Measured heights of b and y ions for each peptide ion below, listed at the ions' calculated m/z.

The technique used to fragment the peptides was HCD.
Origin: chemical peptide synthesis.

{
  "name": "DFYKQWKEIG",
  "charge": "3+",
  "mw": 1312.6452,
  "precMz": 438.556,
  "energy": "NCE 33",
  "ions": [[189.123,0.93,"y2"],[263.103,0.97,"b2"],[316.674,0.02,"y5++"],[426.166,0.04,"b3"],[444.751,0.84,"y7++"],[446.261,0.81,"y4"],[498.751,0.03,"b7++"],[526.282,1.00,"y8++"],[554.261,0.51,"b4"],[563.272,0.27,"b8++"],[599.816,0.05,"y9++"],[632.340,0.38,"y5"],[760.399,0.30,"y6"],[868.399,0.07,"b6"],[888.494,0.11,"y7"]]
}

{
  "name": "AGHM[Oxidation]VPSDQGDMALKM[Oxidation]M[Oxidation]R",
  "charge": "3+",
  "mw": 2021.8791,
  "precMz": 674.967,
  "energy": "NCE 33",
  "ions": [[129.066,0.04,"b2"],[175.119,0.14,"y1"],[266.125,1.00,"b3"],[299.146,0.02,"y4++"],[322.154,0.03,"y2"],[355.688,0.07,"y5++"],[391.207,0.03,"y6++"],[413.160,0.29,"b4"],[456.727,0.14,"y7++"],[469.190,0.15,"y3"],[512.229,0.36,"b5"],[542.751,0.02,"y9++"],[556.227,0.10,"b11++"],[597.285,0.20,"y4"],[606.780,0.07,"y10++"],[621.748,0.03,"b12++"],[710.369,0.13,"y5"],[756.336,0.50,"y13++"],[781.406,0.11,"y6"],[805.870,0.16,"y14++"],[811.340,0.07,"b8"],[879.388,0.11,"y15++"],[912.446,0.03,"y7"],[1084.495,0.03,"y9"],[1111.447,0.04,"b11"]]
}

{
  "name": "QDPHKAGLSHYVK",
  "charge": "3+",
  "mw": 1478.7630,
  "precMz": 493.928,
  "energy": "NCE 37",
  "ions": [[147.113,1.00,"y1"],[244.093,0.33,"b2"],[246.181,0.44,"y2"],[273.655,0.06,"y4++"],[402.224,0.09,"y7++"],[409.245,0.50,"y3"],[478.204,0.07,"b4"],[501.790,0.20,"y9++"],[546.303,0.44,"y4"],[570.320,0.48,"y10++"],[618.846,0.29,"y11++"],[633.336,0.60,"y5"],[746.420,0.08,"y6"],[803.441,0.54,"y7"],[874.478,0.92,"y8"],[1002.573,0.47,"y9"]]
}